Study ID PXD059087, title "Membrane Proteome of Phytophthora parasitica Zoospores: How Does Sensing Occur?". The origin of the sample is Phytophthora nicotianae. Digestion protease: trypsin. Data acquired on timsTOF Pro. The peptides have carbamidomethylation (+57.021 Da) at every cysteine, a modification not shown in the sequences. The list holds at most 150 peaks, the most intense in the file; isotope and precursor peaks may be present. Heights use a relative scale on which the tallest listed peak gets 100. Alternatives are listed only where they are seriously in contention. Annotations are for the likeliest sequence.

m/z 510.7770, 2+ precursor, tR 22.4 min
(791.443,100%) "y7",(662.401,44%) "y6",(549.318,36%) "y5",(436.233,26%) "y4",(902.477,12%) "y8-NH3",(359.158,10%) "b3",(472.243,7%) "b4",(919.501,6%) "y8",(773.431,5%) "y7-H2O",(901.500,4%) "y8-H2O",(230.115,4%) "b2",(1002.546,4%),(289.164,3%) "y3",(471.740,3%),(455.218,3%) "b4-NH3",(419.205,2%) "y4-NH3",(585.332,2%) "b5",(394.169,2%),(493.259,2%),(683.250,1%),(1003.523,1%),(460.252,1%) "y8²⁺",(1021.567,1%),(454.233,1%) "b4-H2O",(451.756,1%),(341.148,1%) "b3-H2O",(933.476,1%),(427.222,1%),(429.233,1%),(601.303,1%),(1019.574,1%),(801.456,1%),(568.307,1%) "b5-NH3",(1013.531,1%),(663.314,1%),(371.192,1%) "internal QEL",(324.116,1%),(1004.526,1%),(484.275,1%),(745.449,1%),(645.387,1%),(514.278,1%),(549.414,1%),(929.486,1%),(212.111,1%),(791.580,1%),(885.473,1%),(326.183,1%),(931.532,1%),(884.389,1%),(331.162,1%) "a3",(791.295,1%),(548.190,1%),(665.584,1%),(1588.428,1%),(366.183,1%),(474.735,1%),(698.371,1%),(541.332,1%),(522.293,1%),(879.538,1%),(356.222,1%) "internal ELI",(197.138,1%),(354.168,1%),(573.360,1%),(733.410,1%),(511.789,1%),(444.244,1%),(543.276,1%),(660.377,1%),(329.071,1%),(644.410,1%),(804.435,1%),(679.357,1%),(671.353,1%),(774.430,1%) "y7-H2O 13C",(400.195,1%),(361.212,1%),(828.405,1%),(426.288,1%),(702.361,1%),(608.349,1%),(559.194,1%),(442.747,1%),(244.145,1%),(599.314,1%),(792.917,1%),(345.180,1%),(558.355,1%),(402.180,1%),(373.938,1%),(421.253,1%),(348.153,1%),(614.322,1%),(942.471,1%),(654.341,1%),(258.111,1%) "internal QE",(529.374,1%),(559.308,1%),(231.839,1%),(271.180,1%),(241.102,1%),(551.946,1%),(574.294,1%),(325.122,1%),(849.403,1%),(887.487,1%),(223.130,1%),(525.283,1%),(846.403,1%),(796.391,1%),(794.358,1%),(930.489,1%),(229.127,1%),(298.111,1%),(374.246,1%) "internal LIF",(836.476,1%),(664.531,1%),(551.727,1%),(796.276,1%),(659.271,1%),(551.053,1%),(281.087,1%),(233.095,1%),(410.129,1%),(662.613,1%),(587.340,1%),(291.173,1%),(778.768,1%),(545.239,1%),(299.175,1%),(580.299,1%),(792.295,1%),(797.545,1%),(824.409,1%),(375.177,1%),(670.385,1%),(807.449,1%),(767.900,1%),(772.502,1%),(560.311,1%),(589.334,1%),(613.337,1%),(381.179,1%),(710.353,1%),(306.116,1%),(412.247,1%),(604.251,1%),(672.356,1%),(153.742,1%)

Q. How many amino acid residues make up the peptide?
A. 9 residues in total.

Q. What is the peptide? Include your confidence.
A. TQELIFGGR [high, 99%]

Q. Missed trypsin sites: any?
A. No site was missed.

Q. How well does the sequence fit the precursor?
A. Using the theoretical m/z of 510.7773, one obtains an error of -0.5 ppm.

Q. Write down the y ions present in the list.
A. y3, y4, y5, y6, y7 and y8.

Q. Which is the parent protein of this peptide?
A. AMP-dependent synthetase/ligase domain-containing protein (L917_20861, W2JZE6), residues 444 to 452 (shared; other genes: 2).